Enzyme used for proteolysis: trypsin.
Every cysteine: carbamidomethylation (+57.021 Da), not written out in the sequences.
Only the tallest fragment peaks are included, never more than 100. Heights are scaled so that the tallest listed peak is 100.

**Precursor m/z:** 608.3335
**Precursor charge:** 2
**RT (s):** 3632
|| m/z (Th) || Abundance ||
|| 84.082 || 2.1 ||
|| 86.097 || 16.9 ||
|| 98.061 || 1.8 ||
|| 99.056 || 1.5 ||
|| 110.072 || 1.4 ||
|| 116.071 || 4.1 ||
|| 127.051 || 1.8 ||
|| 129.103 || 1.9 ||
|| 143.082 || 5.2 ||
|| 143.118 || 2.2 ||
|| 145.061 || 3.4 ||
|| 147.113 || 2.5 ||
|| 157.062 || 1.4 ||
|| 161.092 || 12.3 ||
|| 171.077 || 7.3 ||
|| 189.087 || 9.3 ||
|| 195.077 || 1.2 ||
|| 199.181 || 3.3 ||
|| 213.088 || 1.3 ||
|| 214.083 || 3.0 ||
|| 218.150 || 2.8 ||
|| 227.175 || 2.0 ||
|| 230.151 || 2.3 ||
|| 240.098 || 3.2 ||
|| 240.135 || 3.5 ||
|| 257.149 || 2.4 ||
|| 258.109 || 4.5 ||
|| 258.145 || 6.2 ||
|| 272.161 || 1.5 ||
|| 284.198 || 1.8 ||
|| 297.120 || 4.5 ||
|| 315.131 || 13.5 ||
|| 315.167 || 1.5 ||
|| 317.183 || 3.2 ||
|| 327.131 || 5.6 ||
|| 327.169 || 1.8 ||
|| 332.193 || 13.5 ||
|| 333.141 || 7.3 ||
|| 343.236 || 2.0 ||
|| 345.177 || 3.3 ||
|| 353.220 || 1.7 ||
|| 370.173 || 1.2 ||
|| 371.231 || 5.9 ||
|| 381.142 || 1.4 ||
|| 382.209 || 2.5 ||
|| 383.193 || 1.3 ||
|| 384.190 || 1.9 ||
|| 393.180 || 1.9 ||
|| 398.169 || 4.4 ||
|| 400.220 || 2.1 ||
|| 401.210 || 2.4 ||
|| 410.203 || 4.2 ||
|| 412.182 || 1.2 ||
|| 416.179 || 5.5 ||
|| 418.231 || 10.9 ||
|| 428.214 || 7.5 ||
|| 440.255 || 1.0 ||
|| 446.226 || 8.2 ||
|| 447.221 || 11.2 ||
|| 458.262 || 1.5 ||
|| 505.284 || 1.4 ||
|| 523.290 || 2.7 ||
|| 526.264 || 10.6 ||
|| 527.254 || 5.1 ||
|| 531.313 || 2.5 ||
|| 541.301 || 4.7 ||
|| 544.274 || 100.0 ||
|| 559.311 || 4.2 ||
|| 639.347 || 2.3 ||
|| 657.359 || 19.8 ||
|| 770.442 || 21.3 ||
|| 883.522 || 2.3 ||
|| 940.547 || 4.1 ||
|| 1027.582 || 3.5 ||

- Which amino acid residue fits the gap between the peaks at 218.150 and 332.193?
  The spacing of 114.043 matches asparagine (N), whose residue mass is 114.043.

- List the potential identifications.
  TSSGIIIPDNAK
Confidence: very strong, 99%

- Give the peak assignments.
  147.113 = y1 | 218.150 = y2 | 332.193 = y3 | 447.221 = y4 | 544.274 = y5 | 657.359 = y6 | 770.442 = y7 | 883.522 = y8 | 940.547 = y9 | 1027.582 = y10 | 189.087 = b2 | 333.141 = b4 | 446.226 = b5 | 559.311 = b6 | 129.103 = y1-H2O | 315.167 = y3-NH3 | 526.264 = y5-H2O | 639.347 = y6-H2O | 505.284 = y10-H2O 2+ | 171.077 = b2-H2O | 258.109 = b3-H2O | 315.131 = b4-H2O | 428.214 = b5-H2O | 541.301 = b6-H2O | 161.092 = a2 | 418.231 = a5 | 531.313 = a6 | 127.051 = int SG-H2O | 145.061 = int SG | 199.181 = int II-CO | 213.088 = int PD | 227.175 = int II | 240.135 = int SGI-H2O | 258.145 = int SGI | 284.198 = int GII | 327.131 = int PDN | 345.177 = int SSGI | 371.231 = int SGII | 398.169 = int PDNA | 84.082 = immonium K-NH3 | 86.097 = immonium L/I

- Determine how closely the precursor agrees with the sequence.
  The mass error is +1.5 ppm, as the calculated m/z is 608.3326.

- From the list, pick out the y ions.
  y1, y2, y3, y4, y5, y6, y7, y8, y9 and y10.

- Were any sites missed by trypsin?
  Count: 0.